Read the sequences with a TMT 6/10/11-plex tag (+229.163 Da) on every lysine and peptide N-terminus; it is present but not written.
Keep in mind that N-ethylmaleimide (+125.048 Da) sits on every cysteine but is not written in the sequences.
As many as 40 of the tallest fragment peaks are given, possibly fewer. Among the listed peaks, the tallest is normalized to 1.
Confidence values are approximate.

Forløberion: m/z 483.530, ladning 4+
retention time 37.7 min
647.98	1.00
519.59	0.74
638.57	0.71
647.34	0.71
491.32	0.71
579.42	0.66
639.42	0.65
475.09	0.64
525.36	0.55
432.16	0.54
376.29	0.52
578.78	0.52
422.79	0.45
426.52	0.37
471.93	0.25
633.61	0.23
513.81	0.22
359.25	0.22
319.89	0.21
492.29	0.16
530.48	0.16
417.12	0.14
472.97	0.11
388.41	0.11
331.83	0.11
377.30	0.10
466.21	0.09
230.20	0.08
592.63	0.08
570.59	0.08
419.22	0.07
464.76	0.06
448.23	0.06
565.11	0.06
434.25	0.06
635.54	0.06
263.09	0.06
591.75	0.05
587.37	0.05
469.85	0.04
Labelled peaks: y1 +K at 376.29; y2 +D at 491.32; y3 +F at 638.57; y3++ at 319.89; y7++ at 530.48; y9++ +LP at 635.54; y11+++ +FR at 525.36; b1 +E at 359.25; b3++ +FR at 331.83; b9++ at 647.34; b9+++ at 432.16; b11+++ +FD at 519.59; y6-H2O++ at 464.76; b4++ or y4++ at 388.41; y8++ or b8++ at 578.78; y1 13C at 377.30; y2 13C at 492.29
Interpretation: EFRLPIGNHFDK
Reliability: near certain
Mods: only the fixed ones
Formula: C84[13C]8H141N21[15N]2O22
Calculated mass: 1930.0831 Da
Explained intensity: 53%
From protein: NADH dehydrogenase [ubiquinone] 1 alpha subcomplex assembly factor 4 (Ndufaf4, Q9D1H6)
Protein positions: 91-102
Taxon: Mus musculus

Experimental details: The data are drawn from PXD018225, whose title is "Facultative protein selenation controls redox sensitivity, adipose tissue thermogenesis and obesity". The specimen is from Mus musculus. Digestion: trypsin. Instrument = LTQ Orbitrap Velos; fragmentation = CID. Expect fragment mass errors of up to 0.5 m/z.